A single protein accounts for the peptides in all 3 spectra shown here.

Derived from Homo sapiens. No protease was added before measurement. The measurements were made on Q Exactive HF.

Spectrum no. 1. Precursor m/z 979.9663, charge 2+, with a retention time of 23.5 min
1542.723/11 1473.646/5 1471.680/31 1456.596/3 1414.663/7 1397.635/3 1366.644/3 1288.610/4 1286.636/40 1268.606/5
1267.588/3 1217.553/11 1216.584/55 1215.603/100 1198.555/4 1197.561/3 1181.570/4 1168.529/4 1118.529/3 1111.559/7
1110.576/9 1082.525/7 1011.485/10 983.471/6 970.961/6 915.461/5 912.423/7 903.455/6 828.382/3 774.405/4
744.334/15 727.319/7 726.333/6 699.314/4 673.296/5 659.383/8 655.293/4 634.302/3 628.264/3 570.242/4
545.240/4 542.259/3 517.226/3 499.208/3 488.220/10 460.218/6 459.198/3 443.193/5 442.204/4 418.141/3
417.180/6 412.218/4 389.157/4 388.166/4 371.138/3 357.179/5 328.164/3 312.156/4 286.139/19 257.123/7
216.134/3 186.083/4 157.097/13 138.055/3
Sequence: GVEMAGQAPSQEDRAQVVS
Assignment confidence: secure, 99%
Other possibilities: nothing close
Peak identities:
1542.723/11[unknown] 1473.646/5[unknown] 1471.680/31[unknown] 1456.596/3[unknown] 1414.663/7[unknown] 1397.635/3[unknown] 1366.644/3[unknown] 1288.610/4[unknown] 1286.636/40[y12] 1268.606/5[y12-18]
1267.588/3[unknown] 1217.553/11[unknown] 1216.584/55[unknown] 1215.603/100[y11] 1198.555/4[y11-17] 1197.561/3[unknown] 1181.570/4[unknown] 1168.529/4[unknown] 1118.529/3[y10] 1111.559/7[unknown]
1110.576/9[unknown] 1082.525/7[unknown] 1011.485/10[unknown] 983.471/6[unknown] 970.961/6[p-18^2] 915.461/5[unknown] 912.423/7[unknown] 903.455/6[y8] 828.382/3[b16^2] 774.405/4[y7]
744.334/15[b8] 727.319/7[b8-17] 726.333/6[b8-18] 699.314/4[unknown] 673.296/5[b7] 659.383/8[y6] 655.293/4[b7-18] 634.302/3[unknown] 628.264/3[unknown] 570.242/4[unknown]
545.240/4[b6] 542.259/3[unknown] 517.226/3[unknown] 499.208/3[unknown] 488.220/10[b5] 460.218/6[unknown] 459.198/3[unknown] 443.193/5[unknown] 442.204/4[unknown] 418.141/3[unknown]
417.180/6[b4] 412.218/4[unknown] 389.157/4[unknown] 388.166/4[internal-MAGQ] 371.138/3[unknown] 357.179/5[unknown] 328.164/3[internal-AGQA] 312.156/4[unknown] 286.139/19[b3] 257.123/7[internal-AGQ]
216.134/3[unknown] 186.083/4[unknown] 157.097/13[b2] 138.055/3[unknown]

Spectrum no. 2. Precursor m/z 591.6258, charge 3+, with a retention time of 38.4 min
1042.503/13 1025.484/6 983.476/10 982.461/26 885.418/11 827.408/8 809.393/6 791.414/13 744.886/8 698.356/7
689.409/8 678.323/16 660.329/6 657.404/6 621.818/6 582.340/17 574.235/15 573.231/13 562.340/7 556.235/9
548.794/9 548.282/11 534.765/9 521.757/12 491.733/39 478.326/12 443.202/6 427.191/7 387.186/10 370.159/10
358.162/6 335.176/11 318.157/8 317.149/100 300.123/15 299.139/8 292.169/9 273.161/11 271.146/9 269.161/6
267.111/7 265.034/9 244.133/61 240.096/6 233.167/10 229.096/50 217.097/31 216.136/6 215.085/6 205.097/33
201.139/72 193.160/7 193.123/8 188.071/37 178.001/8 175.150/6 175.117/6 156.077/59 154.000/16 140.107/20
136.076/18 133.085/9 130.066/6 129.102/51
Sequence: [Gln->pyro-Glu]-QQYKFLPSELRDEH
Assignment confidence: secure, 99%
Other possibilities: nothing close
Peak identities:
1042.503/13[unknown] 1025.484/6[unknown] 983.476/10[unknown] 982.461/26[y8] 885.418/11[y7] 827.408/8[unknown] 809.393/6[b13^2] 791.414/13[b6] 744.886/8[b12^2] 698.356/7[unknown]
689.409/8[unknown] 678.323/16[b5] 660.329/6[unknown] 657.404/6[unknown] 621.818/6[y10^2] 582.340/17[unknown] 574.235/15[unknown] 573.231/13[unknown] 562.340/7[unknown] 556.235/9[unknown]
548.794/9[unknown] 548.282/11[y9^2] 534.765/9[unknown] 521.757/12[unknown] 491.733/39[y8^2] 478.326/12[unknown] 443.202/6[y7^2] 427.191/7[unknown] 387.186/10[unknown] 370.159/10[unknown]
358.162/6[unknown] 335.176/11[y5^2] 318.157/8[unknown] 317.149/100[unknown] 300.123/15[unknown] 299.139/8[unknown] 292.169/9[unknown] 273.161/11[unknown] 271.146/9[unknown] 269.161/6[unknown]
267.111/7[y2-18] 265.034/9[unknown] 244.133/61[unknown] 240.096/6[b2] 233.167/10[unknown] 229.096/50[unknown] 217.097/31[unknown] 216.136/6[unknown] 215.085/6[unknown] 205.097/33[unknown]
201.139/72[unknown] 193.160/7[unknown] 193.123/8[unknown] 188.071/37[unknown] 178.001/8[unknown] 175.150/6[unknown] 175.117/6[unknown] 156.077/59[y1] 154.000/16[unknown] 140.107/20[unknown]
136.076/18[immonium Y] 133.085/9[unknown] 130.066/6[unknown] 129.102/51[unknown]

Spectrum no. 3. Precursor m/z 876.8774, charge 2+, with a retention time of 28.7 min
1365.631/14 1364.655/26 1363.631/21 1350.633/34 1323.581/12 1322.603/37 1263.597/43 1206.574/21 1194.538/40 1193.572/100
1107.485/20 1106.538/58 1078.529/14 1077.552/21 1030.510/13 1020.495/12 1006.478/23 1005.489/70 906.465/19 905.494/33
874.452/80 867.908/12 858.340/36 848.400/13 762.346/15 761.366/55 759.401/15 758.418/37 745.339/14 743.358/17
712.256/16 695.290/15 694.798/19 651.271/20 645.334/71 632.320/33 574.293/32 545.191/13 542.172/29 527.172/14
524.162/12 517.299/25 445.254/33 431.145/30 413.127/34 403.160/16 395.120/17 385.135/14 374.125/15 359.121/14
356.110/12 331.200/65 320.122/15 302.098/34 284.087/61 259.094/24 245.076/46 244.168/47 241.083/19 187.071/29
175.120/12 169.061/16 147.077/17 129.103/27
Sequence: EGDEESTMLEDSVSPK
Assignment confidence: secure, 99%
Other possibilities: nothing close
Peak identities:
1365.631/14[unknown] 1364.655/26[unknown] 1363.631/21[unknown] 1350.633/34[unknown] 1323.581/12[unknown] 1322.603/37[y12] 1263.597/43[unknown] 1206.574/21[unknown] 1194.538/40[unknown] 1193.572/100[y11]
1107.485/20[unknown] 1106.538/58[y10] 1078.529/14[unknown] 1077.552/21[unknown] 1030.510/13[unknown] 1020.495/12[unknown] 1006.478/23[unknown] 1005.489/70[y9] 906.465/19[unknown] 905.494/33[unknown]
874.452/80[y8] 867.908/12[unknown] 858.340/36[unknown] 848.400/13[unknown] 762.346/15[unknown] 761.366/55[y7] 759.401/15[unknown] 758.418/37[unknown] 745.339/14[unknown] 743.358/17[y7-18]
712.256/16[unknown] 695.290/15[unknown] 694.798/19[unknown] 651.271/20[unknown] 645.334/71[unknown] 632.320/33[y6] 574.293/32[unknown] 545.191/13[unknown] 542.172/29[b5-18] 527.172/14[unknown]
524.162/12[unknown] 517.299/25[y5] 445.254/33[unknown] 431.145/30[b4] 413.127/34[b4-18] 403.160/16[unknown] 395.120/17[unknown] 385.135/14[unknown] 374.125/15[unknown] 359.121/14[unknown]
356.110/12[unknown] 331.200/65[y3] 320.122/15[unknown] 302.098/34[b3] 284.087/61[b3-18] 259.094/24[internal-EE] 245.076/46[internal-DE] 244.168/47[y2] 241.083/19[internal-EE-18] 187.071/29[b2]
175.120/12[unknown] 169.061/16[b2-18] 147.077/17[unknown] 129.103/27[y1-18]

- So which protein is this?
  Talin-1 (TLN1, Q9Y490).